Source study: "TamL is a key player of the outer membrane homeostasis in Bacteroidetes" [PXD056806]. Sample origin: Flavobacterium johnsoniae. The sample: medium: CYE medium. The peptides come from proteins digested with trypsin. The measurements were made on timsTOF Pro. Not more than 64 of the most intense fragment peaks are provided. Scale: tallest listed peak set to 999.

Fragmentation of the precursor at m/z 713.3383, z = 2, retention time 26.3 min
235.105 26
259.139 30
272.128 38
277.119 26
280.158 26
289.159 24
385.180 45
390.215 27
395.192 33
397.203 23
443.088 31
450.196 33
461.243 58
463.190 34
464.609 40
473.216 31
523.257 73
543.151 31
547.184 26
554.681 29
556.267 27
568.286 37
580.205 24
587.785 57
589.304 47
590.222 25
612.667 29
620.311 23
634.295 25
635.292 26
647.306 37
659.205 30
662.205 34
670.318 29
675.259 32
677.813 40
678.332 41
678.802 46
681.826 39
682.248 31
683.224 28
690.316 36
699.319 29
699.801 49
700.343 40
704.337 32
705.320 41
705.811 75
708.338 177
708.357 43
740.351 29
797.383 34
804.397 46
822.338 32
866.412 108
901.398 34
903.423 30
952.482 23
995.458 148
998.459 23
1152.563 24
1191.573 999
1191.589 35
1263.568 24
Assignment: AYPVESAGQGAYGR (99%)
Mods: none
Chemical formula: C62H92N18O21
Monoisotopic mass: 1424.6684 Da
Mass error: -4.5 ppm
Bonds covered: 7 of 13
Source protein: Aminopeptidase N-like protein peptidase family M1 (Fjoh_3437, A5FEB2)
Residues: 354-367
Organism: Flavobacterium johnsoniae
Neutral mass: 1424.662 Da
Order not shown by the fragments: P3-V4, G8-Q9, G10-R14
Assignments:
235.105 26 b2
259.139 30 ?
272.128 38 ?
277.119 26 ?
280.158 26 ?
289.159 24 ?
385.180 45 ?
390.215 27 ?
395.192 33 ?
397.203 23 ?
443.088 31 ?
450.196 33 ?
461.243 58 ?
463.190 34 ?
464.609 40 ?
473.216 31 ?
523.257 73 y5
543.151 31 ?
547.184 26 ?
554.681 29 ?
556.267 27 ?
568.286 37 ?
580.205 24 ?
587.785 57 y12-NH3 2+
589.304 47 ?
590.222 25 ?
612.667 29 ?
620.311 23 ?
634.295 25 y6-NH3
635.292 26 ?
647.306 37 b6
659.205 30 ?
662.205 34 ?
670.318 29 ?
675.259 32 ?
677.813 40 y13 2+
678.332 41 ?
678.802 46 ?
681.826 39 ?
682.248 31 ?
683.224 28 ?
690.316 36 ?
699.319 29 ?
699.801 49 ?
700.343 40 b7-H2O
704.337 32 p-H2O 2+
705.320 41 ?
705.811 75 ?
708.338 177 y7
708.357 43 ?
740.351 29 ?
797.383 34 ?
804.397 46 ?
822.338 32 ?
866.412 108 y9
901.398 34 ?
903.423 30 b9
952.482 23 ?
995.458 148 y10
998.459 23 ?
1152.563 24 ?
1191.573 999 y12
1191.589 35 ?
1263.568 24 ?